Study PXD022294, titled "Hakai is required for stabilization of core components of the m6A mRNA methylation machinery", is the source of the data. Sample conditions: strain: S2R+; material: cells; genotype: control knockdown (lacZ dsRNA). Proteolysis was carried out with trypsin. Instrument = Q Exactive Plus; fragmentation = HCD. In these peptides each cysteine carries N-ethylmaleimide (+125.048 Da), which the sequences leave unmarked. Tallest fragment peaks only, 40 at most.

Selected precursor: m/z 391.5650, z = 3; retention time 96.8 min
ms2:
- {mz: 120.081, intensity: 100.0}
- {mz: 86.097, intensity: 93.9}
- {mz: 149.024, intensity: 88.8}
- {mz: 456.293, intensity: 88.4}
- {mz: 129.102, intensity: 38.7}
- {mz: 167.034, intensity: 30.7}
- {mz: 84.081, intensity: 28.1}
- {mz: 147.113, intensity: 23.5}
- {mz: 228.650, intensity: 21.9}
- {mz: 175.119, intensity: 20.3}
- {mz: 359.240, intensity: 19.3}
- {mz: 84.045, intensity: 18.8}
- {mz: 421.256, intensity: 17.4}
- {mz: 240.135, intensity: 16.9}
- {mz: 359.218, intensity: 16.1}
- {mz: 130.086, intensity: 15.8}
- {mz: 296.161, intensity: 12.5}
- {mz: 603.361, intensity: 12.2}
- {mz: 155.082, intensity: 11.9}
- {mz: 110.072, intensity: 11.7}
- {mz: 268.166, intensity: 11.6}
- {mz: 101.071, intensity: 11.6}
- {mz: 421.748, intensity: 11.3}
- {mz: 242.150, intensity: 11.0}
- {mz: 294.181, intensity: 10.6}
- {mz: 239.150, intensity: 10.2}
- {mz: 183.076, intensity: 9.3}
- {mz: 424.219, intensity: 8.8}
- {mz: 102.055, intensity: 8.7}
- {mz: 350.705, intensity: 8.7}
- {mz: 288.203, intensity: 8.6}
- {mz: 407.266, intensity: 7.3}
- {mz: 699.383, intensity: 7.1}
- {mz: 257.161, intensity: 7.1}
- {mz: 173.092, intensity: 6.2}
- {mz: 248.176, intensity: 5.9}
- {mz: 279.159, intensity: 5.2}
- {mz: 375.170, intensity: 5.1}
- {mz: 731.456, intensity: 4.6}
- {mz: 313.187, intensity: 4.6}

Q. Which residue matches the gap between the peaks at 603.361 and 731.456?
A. Subtraction gives 128.095, which matches the residue mass of lysine (K) (128.095).

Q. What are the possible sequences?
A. EAIQKFPALR
Confidence: 99%

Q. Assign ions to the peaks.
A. imm E-H2O (84.045), imm K-NH3 (84.081), imm L/I (86.097), imm Q (101.071), a1 (102.055), imm F (120.081), a2 (173.092), y1 (175.119), b2-H2O (183.076), y4^2 (228.650), int IQ (242.150), int QK (257.161), y2 (288.203), b3-H2O (296.161), int AIQ (313.187), y3 (359.240), y7-NH3^2 (421.748), b4-H2O (424.219), y4 (456.293), y5 (603.361), b6-H2O (699.383), y6 (731.456)